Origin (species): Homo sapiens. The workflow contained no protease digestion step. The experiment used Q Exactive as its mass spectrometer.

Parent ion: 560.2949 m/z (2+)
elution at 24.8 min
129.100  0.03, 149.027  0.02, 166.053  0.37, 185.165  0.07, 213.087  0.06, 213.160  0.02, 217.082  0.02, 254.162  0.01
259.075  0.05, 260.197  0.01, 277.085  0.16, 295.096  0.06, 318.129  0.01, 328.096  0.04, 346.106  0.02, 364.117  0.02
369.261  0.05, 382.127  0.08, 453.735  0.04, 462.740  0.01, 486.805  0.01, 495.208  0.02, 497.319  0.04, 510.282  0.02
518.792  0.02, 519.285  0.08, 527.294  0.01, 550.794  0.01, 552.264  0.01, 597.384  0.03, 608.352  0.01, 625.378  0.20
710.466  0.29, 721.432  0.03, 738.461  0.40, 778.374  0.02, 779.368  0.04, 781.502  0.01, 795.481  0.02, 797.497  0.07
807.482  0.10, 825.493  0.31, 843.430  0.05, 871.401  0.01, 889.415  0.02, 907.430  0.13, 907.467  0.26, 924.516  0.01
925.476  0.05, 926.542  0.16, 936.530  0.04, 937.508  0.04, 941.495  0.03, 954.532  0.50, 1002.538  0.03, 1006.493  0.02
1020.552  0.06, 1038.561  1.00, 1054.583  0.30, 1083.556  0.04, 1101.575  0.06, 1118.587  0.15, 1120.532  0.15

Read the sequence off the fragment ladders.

Taking the precursor at m/z 560.2949 with its charge of 2+, we get a neutral mass of 1118.575 Da.

Start at 19.018 (water plus a proton) and follow the y series from the C-terminus:
y1 166.053: +147.035 = M(+15.99)
y2 295.096: +129.043 = E
y3 382.127: +87.031 = S
y4 495.208: +113.081 = L/I
y? 907.430: +412.222 = an unresolved gap
y? 1006.493: +99.063 = V
The whole peptide (MH+) lies 113.09 above the last y ion, matching L/I

We read the b series from the N-terminus, starting from a proton (1.007):
b2 213.160: +212.153 = a gap, perhaps L/I + V
b3 369.261: +156.101 = R
b4 497.319: +128.058 = Q
b5 625.378: +128.059 = Q
b6 738.461: +113.083 = L/I
b7 825.493: +87.032 = S
b8 954.532: +129.039 = E
From the last b ion to the whole peptide (MH+, less water): 147.04 = M(+15.99)

It matches LVRQQLSEM[Oxidation], which is 1118.575 Da by calculation. The masses do not tell L from I, so that choice is not read from the ladders.

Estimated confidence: secure
Peak identities:
166.053: y(1)
185.165: a(2)
213.160: b(2)
217.082: int SE
277.085: y(2)-H2O
295.096: y(2)
318.129: y(3)-CH4SO
364.117: y(3)-H2O
369.261: b(3)
382.127: y(3)
495.208: y(4)
497.319: b(4)
597.384: a(5)
608.352: b(5)-NH3
625.378: b(5)
710.466: a(6)
721.432: b(6)-NH3
738.461: b(6)
797.497: a(7)
807.482: b(7)-H2O
825.493: b(7)
843.430: y(7)-CH4SO
889.415: y(7)-H2O
907.430: y(7)
926.542: a(8)
936.530: b(8)-H2O
937.508: b(8)-NH3
954.532: b(8)
1006.493: y(8)